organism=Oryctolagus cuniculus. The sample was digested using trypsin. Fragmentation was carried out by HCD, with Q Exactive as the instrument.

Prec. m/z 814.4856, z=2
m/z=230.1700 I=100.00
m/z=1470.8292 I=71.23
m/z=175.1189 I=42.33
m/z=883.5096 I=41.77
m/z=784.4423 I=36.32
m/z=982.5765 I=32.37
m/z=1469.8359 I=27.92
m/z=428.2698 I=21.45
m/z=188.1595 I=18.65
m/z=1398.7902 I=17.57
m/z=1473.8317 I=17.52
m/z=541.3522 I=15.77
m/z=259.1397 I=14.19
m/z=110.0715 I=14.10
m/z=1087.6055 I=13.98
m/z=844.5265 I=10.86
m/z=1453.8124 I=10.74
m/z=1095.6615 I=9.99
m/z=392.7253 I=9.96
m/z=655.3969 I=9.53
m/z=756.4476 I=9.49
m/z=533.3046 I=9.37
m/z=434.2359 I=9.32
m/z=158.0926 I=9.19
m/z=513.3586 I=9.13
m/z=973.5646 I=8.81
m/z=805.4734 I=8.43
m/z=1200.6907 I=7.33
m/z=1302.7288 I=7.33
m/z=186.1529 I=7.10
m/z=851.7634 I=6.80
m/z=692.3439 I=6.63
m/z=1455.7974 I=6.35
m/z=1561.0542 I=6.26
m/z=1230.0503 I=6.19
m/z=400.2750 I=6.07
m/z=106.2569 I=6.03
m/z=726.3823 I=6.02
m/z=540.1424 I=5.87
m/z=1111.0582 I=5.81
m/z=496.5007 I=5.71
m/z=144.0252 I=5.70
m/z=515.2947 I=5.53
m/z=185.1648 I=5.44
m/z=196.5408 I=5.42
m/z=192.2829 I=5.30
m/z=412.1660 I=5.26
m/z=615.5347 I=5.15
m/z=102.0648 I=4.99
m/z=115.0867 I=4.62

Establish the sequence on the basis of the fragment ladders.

For precursor m/z 814.4856 and charge 2+: neutral mass 1626.957 Da.

From a start of water plus a proton (19.018), the y ions read from the C-terminal end:
y1 175.1189: +156.1011 = R
y ion 434.2359: +259.1170 = tentatively M + Q, order unknown
y ion 533.3046: +99.0687 = V
y ion 844.5265: +311.2219 = unidentified residues
y ion 973.5646: +129.0381 = E
y ion 1087.6055: +114.0409 = N
y ion 1200.6907: +113.0852 = L/I
What is left from the last y ion to MH+: 427.27 = tentatively P + T, after taking off the terminal +229.16, order unknown

b fragments, read from the N-terminus, starting with one proton (1.007):
b2 428.2698: +427.2625 = tentatively P + T, after taking off the terminal +229.16, order unknown
b3 541.3522: +113.0824 = L/I
b4 655.3969: +114.0447 = N
b5 784.4423: +129.0454 = E
b6 883.5096: +99.0673 = V
b7 982.5765: +99.0669 = V
b8 1095.6615: +113.0850 = L/I

These steps get as far as <427.2625>LNEVVLV<259.1170>R, leaving the gaps open. Any L could be I.

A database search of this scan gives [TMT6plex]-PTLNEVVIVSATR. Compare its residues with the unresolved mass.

[TMT6plex]-PT accounts for the 427.2625 gap (calc. 427.263).
SAT accounts for the 259.1170 gap (calc. 259.117).
Peptide mass: 1626.951 Da (calculated).

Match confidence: 99%
Ions assigned: 230.17 intact tag | 175.12 y1 | 883.51 b6 | 784.44 b5 | 982.58 b7 | 428.27 b2 | 541.35 b3 | 259.14 y2-NH3 | 1087.61 y10 | 844.53 y8 | 1095.66 b8 | 655.40 b4 | 756.45 a5 | 533.30 y5 | 434.24 y4 | 158.09 y1-NH3 | 513.36 a3 | 973.56 y9 | 805.47 prec-H2O++ | 1200.69 y11 | 400.28 a2 | 515.29 y5-H2O